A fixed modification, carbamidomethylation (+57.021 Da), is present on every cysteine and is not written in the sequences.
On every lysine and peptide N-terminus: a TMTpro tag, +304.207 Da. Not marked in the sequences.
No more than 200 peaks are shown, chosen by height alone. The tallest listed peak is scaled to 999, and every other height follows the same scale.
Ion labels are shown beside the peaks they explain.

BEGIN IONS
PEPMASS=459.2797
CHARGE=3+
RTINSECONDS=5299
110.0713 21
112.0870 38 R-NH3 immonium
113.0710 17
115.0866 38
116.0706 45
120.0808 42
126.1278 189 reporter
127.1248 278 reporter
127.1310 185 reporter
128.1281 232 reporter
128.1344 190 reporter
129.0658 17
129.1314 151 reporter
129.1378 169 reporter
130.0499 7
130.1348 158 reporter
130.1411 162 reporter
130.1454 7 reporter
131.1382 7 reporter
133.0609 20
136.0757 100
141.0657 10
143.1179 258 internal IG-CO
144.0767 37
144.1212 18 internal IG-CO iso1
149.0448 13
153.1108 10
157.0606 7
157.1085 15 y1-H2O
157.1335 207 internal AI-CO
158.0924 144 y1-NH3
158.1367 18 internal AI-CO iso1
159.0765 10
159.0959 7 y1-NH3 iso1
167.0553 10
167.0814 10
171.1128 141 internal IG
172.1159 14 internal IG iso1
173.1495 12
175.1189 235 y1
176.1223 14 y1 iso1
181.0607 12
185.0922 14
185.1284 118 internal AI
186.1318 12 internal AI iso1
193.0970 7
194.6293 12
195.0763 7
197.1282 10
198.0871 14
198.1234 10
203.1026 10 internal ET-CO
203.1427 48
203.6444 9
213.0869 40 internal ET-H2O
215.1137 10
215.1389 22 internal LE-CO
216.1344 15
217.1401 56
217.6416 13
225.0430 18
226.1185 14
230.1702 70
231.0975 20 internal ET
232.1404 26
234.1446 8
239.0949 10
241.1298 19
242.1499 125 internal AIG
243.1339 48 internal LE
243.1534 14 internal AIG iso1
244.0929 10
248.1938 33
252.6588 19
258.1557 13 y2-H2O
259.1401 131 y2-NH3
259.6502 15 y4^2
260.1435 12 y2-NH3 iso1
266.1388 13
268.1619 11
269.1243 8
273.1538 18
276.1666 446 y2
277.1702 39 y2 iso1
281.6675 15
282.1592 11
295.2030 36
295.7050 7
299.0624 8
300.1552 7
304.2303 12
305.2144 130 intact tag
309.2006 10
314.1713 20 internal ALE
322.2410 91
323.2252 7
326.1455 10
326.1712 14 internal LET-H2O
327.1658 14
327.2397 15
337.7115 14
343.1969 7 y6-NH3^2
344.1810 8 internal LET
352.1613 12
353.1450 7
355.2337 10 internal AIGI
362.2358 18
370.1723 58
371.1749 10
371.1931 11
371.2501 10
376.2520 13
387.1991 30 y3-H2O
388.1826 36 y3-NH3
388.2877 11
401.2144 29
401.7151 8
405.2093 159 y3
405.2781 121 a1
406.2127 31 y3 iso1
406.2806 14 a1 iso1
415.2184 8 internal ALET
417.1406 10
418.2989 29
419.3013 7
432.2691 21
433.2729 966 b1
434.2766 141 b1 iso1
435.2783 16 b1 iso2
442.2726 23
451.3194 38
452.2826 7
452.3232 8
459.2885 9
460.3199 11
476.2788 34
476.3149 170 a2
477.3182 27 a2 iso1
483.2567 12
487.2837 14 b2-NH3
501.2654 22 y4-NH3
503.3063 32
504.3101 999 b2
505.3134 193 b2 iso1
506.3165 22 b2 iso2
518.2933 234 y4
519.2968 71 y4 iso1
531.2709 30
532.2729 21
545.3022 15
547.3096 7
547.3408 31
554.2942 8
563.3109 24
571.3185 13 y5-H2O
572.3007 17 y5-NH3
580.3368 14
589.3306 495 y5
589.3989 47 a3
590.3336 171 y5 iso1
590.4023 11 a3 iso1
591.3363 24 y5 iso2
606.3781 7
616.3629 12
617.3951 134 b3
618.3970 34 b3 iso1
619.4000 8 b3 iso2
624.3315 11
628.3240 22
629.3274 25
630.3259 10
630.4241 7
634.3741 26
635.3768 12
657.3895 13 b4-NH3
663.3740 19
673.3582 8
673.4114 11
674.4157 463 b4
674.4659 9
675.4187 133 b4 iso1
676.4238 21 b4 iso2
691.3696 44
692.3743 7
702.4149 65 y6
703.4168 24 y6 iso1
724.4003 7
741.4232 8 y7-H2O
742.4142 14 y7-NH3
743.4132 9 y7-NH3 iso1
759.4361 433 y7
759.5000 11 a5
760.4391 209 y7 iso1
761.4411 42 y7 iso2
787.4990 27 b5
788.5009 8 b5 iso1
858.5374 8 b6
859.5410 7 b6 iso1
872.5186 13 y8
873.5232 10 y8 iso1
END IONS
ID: QAIGIALETR
Confidence: 99%
Modified residues: only the fixed ones
Chemical formula: C54[13C]7H107N15[15N]2O18
Calculated monoisotopic mass: 1374.8156 Da
Precursor mass error: +1.2 ppm
Protein match: 26S proteasome non-ATPase regulatory subunit 1 (PSMD1, Q99460)
Protein positions: 149-158
Measured neutral mass: 1374.817 Da

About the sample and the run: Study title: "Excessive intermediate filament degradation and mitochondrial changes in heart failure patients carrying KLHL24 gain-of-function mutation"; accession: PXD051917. The sample was taken from Homo sapiens. The study asks how a gain-of-function mutation in the ubiquitin ligase adaptor KLHL24 causes heart failure. It compares patient-derived induced pluripotent stem cell cardiomyocytes carrying the mutation with gene-repaired isogenic controls by TMT proteomics, and patient left ventricle tissue with control tissue by label-free proteomics. Proteolysis: trypsin. Fragment spectra were generated by HCD and measured on Orbitrap Exploris 480.